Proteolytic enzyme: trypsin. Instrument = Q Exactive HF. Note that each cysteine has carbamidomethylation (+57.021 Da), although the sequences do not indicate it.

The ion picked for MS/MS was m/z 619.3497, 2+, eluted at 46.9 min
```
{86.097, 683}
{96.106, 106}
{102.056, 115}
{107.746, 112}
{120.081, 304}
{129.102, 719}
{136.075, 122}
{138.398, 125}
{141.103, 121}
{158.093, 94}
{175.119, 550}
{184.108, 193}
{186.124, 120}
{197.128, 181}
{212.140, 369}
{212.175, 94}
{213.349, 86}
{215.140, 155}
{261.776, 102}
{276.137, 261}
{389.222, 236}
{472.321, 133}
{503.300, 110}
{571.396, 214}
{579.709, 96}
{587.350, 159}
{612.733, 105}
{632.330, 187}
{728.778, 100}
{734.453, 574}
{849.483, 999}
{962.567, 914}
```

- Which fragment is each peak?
  175.119 is y1 +R; 472.321 is y4 +LAL; 571.396 is y5 +V; 734.453 is y6 +Y; 849.483 is y7 +D; 962.567 is y8 +L; 276.137 is b2 +M(ox)K; 389.222 is b3 +L; 158.093 is y1-NH3; 212.140 is b2-CH4SO; 587.350 is prec-CH4SO 2+; 86.097 is imm L/I; 136.075 is imm Y

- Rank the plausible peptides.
  M(ox)KLDYVLALR
Probability: 0.99
Lower-ranked matches: none found

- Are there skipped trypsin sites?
  1 in total, after K2.

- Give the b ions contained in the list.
  b2 and b3.

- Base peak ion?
  The signal at m/z 849.483 corresponds to y7, namely the last 7 residues (DYVLALR), charge 1+.